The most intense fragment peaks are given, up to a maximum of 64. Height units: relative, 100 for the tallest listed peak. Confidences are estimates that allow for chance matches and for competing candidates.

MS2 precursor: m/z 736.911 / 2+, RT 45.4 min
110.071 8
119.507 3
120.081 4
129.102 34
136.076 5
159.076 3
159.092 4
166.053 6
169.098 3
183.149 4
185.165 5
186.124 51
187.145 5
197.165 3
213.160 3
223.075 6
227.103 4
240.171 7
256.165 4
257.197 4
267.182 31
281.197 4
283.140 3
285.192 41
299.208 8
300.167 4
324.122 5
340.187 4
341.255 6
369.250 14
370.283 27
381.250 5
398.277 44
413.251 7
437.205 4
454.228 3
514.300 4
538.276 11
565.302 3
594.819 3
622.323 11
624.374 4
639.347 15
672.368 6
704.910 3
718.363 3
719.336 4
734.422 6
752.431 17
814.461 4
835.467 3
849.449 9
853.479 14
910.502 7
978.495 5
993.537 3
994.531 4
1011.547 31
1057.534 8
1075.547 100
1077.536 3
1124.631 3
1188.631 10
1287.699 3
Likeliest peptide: GKVIPELNGKLTGM(ox)
ID confidence: tentative
Not ruled out: GKVLPELNGKLTGM(ox) - tentative
The sequence fits with Ile and with Leu.
Matched peaks for the leading candidate:
110.071 8 unassigned
119.507 3 unassigned
120.081 4 unassigned
129.102 34 unassigned
136.076 5 unassigned
159.076 3 y2-CH4SO
159.092 4 unassigned
166.053 6 y1
169.098 3 b2-NH3
183.149 4 unassigned
185.165 5 int VI-CO
186.124 51 b2
187.145 5 unassigned
197.165 3 unassigned
213.160 3 int VI
223.075 6 y2
227.103 4 int PE
240.171 7 unassigned
256.165 4 unassigned
257.197 4 a3
267.182 31 b3-H2O
281.197 4 unassigned
283.140 3 unassigned
285.192 41 b3
299.208 8 int GKL
300.167 4 int NGK
324.122 5 y3
340.187 4 int IPE
341.255 6 int KVI
369.250 14 unassigned
370.283 27 a4
381.250 5 b4-NH3
398.277 44 b4
413.251 7 int LNGK
437.205 4 y4
454.228 3 int PELN
514.300 4 unassigned
538.276 11 y10++
565.302 3 y5
594.819 3 y11++
622.323 11 y6
624.374 4 b6
639.347 15 int PELNGK
672.368 6 y7-CH4SO
704.910 3 p-CH4SO++
718.363 3 y7-H2O
719.336 4 y7-NH3
734.422 6 unassigned
752.431 17 unassigned
814.461 4 unassigned
835.467 3 unassigned
849.449 9 y8
853.479 14 unassigned
910.502 7 unassigned
978.495 5 y9
993.537 3 unassigned
994.531 4 unassigned
1011.547 31 y10-CH4SO
1057.534 8 y10-H2O
1075.547 100 y10
1077.536 3 unassigned
1124.631 3 y11-CH4SO
1188.631 10 y11
1287.699 3 y12

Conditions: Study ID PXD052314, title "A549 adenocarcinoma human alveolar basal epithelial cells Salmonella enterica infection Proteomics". Species listed for the study: Escherichia coli and Homo sapiens. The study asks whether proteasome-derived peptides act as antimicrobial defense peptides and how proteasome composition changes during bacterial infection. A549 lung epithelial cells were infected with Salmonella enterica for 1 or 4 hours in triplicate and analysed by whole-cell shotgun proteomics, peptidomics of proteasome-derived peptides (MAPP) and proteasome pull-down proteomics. Conditions of this sample: strain: A549; material: cells. Enzyme field: none; sample not digested. Mass spectrometer Orbitrap Exploris 480, fragmentation HCD.